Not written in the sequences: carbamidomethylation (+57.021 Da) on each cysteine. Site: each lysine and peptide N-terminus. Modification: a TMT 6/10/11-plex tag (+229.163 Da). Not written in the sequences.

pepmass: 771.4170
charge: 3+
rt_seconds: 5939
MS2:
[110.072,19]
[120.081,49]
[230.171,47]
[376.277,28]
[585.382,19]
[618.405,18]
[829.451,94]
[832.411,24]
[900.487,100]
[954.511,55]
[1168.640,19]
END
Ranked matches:
1. IEIEDAMLTLSGQHSIIGR 0.90
Theoretical neutral mass: 2311.2409 Da
Mass error: -5.1 ppm
Intensity explained: 75%
Bond coverage: 5 of 18
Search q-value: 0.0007
Organism: Danio rerio
Residues the ladder does not order: I1-I3, E4-D5, M7-L8, T9-L10, S11-R19
Assignments:
immonium H: 110.072
whole tag: 230.171
b3: 585.382
b5: 829.451
b6: 900.487
y9: 954.511
y11: 1168.640

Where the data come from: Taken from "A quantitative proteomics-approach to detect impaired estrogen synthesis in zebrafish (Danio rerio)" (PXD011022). Material from Danio rerio was analysed. The sample: material: testis; time: 21 days exposure. Digested with trypsin. What were the spectra measured on? Q Exactive.